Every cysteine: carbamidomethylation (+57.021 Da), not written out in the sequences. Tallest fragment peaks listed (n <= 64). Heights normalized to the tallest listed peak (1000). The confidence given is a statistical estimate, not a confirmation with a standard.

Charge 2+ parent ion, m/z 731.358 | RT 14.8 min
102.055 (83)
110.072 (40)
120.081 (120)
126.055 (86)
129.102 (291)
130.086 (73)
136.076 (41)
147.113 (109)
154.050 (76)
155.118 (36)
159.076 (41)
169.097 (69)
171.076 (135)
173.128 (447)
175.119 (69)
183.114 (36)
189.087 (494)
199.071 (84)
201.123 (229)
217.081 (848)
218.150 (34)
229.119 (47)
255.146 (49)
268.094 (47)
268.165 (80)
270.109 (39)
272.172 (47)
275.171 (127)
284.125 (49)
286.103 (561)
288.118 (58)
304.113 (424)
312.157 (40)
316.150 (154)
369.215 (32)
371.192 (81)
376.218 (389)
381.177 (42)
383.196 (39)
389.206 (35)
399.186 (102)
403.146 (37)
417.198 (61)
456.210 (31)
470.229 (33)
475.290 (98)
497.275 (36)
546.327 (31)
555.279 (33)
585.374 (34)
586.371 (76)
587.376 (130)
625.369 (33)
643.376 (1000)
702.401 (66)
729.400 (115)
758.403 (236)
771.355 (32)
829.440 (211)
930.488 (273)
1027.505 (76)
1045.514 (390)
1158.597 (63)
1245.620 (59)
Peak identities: 147.113: y1 | 218.150: y2 | 275.171: y3 | 376.218: y4 | 475.290: y5 | 546.327: y6 | 643.376: y7 | 758.403: y8 | 829.440: y9 | 930.488: y10 | 1045.514: y11 | 1158.597: y12 | 1245.620: y13 | 217.081: b2 | 304.113: b3 | 417.198: b4 | 129.102: y1-18 | 130.086: y1-17 | 201.123: y2-17 | 625.369: y7-18 | 371.192: y8-17^2+ | 1027.505: y11-18 | 199.071: b2-18 | 286.103: b3-18 | 399.186: b4-18 | 189.087: a2 | 159.076: internal TG | 169.097: internal PA | 229.119: internal LD | 268.165: internal PAV | 270.109: internal DTA-18 | 284.125: internal ADP | 288.118: internal DTA | 316.150: internal SLD | 369.215: internal PAVT | 403.146: internal DTAD | 102.055: immonium E
Sequence: SESLDTADPAVTGAK
Conf.: confident
Modifications: none
Formula: C60H100N16O26
Cleavages seen: 13 of 14
Source protein: Ras-related protein Rab-3A (RAB3A, P20336)
Position in protein: 188-202
Taxon: Homo sapiens
Observed mass: 1460.701 Da

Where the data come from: The sample comes from Homo sapiens. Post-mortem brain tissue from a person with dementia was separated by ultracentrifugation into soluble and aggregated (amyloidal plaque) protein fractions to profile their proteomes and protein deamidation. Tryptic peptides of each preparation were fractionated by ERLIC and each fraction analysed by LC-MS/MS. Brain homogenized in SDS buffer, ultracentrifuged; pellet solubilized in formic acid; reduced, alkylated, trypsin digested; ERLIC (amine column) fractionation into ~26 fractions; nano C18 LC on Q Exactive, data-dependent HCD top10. Experimental condition: run type: fraction series; material: post-mortem brain tissue; clinical group: dementia; fraction: ERLIC fraction 12. These are HCD spectra.